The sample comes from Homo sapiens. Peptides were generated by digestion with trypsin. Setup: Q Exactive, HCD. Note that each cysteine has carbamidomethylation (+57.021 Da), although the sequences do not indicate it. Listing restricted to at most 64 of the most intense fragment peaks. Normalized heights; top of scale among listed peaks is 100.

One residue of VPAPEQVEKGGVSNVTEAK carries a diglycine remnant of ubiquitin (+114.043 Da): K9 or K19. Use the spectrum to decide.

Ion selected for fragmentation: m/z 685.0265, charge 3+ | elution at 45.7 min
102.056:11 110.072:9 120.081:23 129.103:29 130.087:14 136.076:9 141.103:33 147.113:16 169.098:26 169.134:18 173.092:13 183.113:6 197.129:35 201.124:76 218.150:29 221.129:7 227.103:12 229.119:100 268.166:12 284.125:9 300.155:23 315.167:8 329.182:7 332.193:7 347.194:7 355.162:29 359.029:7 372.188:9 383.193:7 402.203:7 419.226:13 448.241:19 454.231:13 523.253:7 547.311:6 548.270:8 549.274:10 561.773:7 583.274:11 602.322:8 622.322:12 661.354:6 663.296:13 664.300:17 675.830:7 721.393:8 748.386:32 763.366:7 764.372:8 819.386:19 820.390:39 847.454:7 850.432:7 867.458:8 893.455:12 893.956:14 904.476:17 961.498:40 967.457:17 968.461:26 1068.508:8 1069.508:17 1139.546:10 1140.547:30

The modification is placed on K9, which gives VPAPEQVEK[+114.0429]GGVSNVTEAK. The assignment to K9 agrees with y2 at 218.150, y4 at 448.241 and y7 at 748.386, while the assignment to K19 does not.

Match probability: 99%
Interpreted peaks: 102.056 -> immonium E | 129.103 -> y1-18 | 130.087 -> y1-17 | 147.113 -> y1 | 169.134 -> a2 | 197.129 -> b2 | 201.124 -> y2-17 | 218.150 -> y2 | 268.166 -> b3 | 315.167 -> int. NVT | 329.182 -> y3-18 | 347.194 -> y3 | 355.162 -> int. PEQ | 448.241 -> y4 | 454.231 -> int. PEQV | 523.253 -> int. PAPEQ | 547.311 -> y5 | 583.274 -> int. PEQVE | 602.322 -> y11^2 | 622.322 -> b6 | 661.354 -> y6 | 721.393 -> b7 | 748.386 -> y7 | 847.454 -> y8 | 850.432 -> b8 | 893.455 -> y16^2 | 893.956 -> y16^2 isotope | 904.476 -> y9 | 961.498 -> y10